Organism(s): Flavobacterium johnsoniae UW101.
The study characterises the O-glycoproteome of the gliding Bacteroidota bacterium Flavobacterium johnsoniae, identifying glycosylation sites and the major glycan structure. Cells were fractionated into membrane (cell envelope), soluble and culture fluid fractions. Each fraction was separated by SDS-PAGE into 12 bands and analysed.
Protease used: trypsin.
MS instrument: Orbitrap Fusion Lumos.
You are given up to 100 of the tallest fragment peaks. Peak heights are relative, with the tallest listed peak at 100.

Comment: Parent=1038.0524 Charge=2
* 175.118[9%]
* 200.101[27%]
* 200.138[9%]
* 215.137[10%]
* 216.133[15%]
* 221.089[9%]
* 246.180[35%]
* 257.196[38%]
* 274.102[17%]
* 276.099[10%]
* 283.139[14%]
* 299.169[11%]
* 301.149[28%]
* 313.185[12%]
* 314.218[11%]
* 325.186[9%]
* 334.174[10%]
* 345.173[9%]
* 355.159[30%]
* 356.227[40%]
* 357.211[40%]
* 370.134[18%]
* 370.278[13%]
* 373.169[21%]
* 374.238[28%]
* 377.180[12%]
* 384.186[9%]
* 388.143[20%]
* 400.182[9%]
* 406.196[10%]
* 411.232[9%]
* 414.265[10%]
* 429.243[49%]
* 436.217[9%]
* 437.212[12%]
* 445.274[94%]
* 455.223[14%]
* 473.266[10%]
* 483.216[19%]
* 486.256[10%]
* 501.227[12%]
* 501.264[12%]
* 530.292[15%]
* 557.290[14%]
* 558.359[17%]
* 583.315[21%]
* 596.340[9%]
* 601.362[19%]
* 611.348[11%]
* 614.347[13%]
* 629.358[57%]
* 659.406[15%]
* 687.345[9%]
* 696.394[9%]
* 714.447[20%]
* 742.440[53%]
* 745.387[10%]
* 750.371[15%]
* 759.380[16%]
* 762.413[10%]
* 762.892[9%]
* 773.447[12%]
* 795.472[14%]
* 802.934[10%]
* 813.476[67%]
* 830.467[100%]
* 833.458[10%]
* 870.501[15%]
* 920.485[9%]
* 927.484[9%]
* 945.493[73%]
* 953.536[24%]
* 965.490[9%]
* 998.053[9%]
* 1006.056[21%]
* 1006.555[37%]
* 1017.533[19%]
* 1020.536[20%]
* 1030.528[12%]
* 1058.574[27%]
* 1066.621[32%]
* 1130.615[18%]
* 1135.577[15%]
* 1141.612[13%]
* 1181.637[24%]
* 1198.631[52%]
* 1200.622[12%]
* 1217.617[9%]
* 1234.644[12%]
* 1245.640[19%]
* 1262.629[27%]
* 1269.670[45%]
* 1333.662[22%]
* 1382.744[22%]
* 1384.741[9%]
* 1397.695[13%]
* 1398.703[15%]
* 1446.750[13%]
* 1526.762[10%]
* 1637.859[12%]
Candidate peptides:
* KKGDTVLAGM[Oxidation]IN[Deamidated]GNTIAQVK (almost certain)
Formula: C88H155N25O30S | Calculated monoisotopic mass: 2074.1092 Da | Precursor error: -9.1 ppm | Share of listed intensity explained: 72% | Organism: Flavobacterium johnsoniae | Measured neutral mass: 2074.090 Da | Order not fixed by the main ion series: V19-K20
Fragment matches:
246.18  y2
374.24  y3
445.27  y4
558.36  y5
659.41  y6
773.45  y7
830.47  y8
945.49  y9
1058.57  y10
1262.63  y12
1333.66  y13
1446.75  y14
257.20  b2
314.22  b3
429.24  b4
530.29  b5
629.36  b6
742.44  b7
813.48  b8
870.50  b9
1017.53  b10
1130.62  b11
1245.64  b12
759.38  b15++
356.23  y3-H2O
357.21  y3-NH3
927.48  y9-H2O
1141.61  y11-CH4SO
1198.63  y12-CH4SO
1269.67  y13-CH4SO
965.49  y19-NH3++
411.23  b4-H2O
611.35  b6-H2O
795.47  b8-H2O
953.54  b10-CH4SO
1066.62  b11-CH4SO
1181.64  b12-CH4SO
1398.70  b14-H2O
750.37  b15-H2O++
601.36  a6
714.45  a7
1006.06  p-CH4SO++
200.10  internal-AQ
215.14  internal-TI
274.10  internal-GDT
276.10  internal-AGM[Oxidation]
299.17  internal-AQV
301.15  internal-KGD
313.19  internal-IAQ
373.17  internal-GDTV
388.14  internal-N[Deamidated]GNT
400.18  internal-IN[Deamidated]GN
1006.56  p-CH4SO++ M+1